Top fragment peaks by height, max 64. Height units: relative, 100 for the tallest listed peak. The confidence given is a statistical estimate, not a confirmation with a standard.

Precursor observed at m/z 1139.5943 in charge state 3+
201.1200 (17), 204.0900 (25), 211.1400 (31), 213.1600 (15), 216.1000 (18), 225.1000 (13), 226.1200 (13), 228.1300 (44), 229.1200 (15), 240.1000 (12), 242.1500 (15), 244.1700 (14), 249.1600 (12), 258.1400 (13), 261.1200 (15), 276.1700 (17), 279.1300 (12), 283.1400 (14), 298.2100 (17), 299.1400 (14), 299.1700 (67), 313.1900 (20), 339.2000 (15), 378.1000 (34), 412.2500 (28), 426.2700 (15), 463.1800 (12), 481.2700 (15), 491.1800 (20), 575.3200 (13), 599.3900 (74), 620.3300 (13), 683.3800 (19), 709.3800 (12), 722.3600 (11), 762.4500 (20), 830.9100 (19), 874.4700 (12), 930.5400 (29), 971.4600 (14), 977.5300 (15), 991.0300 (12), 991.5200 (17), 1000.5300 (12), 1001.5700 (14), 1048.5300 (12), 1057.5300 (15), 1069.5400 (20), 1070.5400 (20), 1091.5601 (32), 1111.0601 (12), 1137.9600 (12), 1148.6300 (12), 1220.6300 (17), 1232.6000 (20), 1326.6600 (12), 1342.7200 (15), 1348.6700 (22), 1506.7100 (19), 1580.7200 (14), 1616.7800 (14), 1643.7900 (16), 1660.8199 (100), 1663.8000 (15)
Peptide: VQALIYPALQALDM[Oxidation]NVPSQQENSQYPLLTR, 90%
Modifications: oxidation on M14 | Elemental formula: C151H242N40O48S | Calculated mass: 3415.7446 Da | Precursor error: +4.8 ppm | Explained intensity: 39% | Backbone bonds with an ion: 11 of 29 | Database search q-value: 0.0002 | From protein: Arylacetamide deacetylase (Aadac, Q9QZH8)
Fragment annotation:
- y14, 1660.82
- y5, 599.39
- b3, 299.17
- b2, 228.13
- y9, 1091.56
- b4, 412.25
- y11, 1348.67
- y6, 762.45
- y14^2+, 830.91
- y2, 276.17
- int ALI, 298.21
- y10, 1220.63
- y14-NH3, 1643.79
- int QALI, 426.27
- y8, 977.53

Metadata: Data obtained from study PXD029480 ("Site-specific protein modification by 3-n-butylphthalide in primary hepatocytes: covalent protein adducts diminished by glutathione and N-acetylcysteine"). The biological material was derived from Rattus norvegicus. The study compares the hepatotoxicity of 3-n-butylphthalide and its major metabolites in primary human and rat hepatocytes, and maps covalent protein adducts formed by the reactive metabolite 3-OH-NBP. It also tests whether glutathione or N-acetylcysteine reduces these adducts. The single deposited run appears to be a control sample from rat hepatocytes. Digestion of the proteins employed trypsin. Which instrument? Q Exactive HF-X.